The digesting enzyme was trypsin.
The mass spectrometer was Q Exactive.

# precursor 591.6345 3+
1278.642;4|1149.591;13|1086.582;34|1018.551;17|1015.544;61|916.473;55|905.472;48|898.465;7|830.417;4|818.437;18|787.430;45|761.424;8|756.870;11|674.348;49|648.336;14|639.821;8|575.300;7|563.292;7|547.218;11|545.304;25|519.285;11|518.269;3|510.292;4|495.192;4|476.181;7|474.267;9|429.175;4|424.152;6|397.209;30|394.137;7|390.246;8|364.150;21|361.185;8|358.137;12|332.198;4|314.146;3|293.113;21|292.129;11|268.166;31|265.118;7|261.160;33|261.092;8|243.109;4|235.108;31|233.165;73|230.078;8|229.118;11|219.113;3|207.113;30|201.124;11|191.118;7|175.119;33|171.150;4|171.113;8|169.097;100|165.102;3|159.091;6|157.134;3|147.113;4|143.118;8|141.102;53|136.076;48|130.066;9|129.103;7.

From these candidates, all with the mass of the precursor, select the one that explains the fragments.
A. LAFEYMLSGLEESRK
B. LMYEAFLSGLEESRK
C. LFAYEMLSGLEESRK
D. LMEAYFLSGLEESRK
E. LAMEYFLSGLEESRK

Option: C; peptide: LFAYEMLSGLEESRK. Matched b and y fragment ions: 12 for A, 9 for B, 16 for C, 9 for D and 9 for E.

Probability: 99%
Annotation:
y1: 147.113
y3: 390.246
y4: 519.285
y5: 648.336
y6: 761.424
y7: 818.437
y8: 905.472
y9: 1018.551
y10: 1149.591
y10++: 575.300
y11: 1278.642
y11++: 639.821
y13++: 756.870
y14++: 830.417
b2: 261.160
b3: 332.198
y1-H2O: 129.103
a2: 233.165
internal AYE: 364.150
internal YEM: 424.152
internal AYEM: 495.192
immonium Y: 136.076